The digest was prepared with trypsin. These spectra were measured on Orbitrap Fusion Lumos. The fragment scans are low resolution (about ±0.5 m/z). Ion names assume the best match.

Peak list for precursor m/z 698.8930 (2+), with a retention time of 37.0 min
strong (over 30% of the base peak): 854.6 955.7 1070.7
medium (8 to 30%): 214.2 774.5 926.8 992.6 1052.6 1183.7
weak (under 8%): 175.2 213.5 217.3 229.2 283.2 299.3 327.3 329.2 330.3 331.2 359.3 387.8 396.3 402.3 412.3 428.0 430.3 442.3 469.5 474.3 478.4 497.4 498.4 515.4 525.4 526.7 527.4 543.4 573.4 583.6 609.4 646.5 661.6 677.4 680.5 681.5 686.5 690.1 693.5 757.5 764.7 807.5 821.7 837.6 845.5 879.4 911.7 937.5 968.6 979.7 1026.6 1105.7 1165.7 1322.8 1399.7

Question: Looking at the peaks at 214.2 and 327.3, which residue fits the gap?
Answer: Gap: 113.1 | Match: leucine or isoleucine (L/I) | Residue mass: 113.1

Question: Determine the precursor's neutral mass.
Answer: 1395.771 Da, the result of (m/z minus 1.00728) times 2.

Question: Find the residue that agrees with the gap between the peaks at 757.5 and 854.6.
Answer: Here the gap is 97.1, a match for proline (P) with its residue mass of 97.1.

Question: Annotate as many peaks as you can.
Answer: y(8) (854.6), y(10) (1070.7), y(9) (955.7), y(11) (1183.7), y(10)-H2O (1052.6), b(3) (214.2), y(8)(2+) (428.0), y(7) (757.5), y(5) (573.4), y(6) (686.5), y(3) (359.3), y(4) (474.3), a(4) (299.3), b(6) (543.4), y(11)-H2O (1165.7), y(9)(2+) (478.4), b(6)-H2O (525.4), parent-H2O(2+) (690.1), b(4) (327.3), y(13)-NH3 (1322.8), y(8)-NH3 (837.6), a(6) (515.4), b(5) (442.3), y(1) (175.2)

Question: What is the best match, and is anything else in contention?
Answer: GGVIDTPALVDALR (0.99)

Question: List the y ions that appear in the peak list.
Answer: y1, y3, y4, y5, y6, y7, y8, y9, y10 and y11.

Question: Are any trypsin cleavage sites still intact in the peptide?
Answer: None present.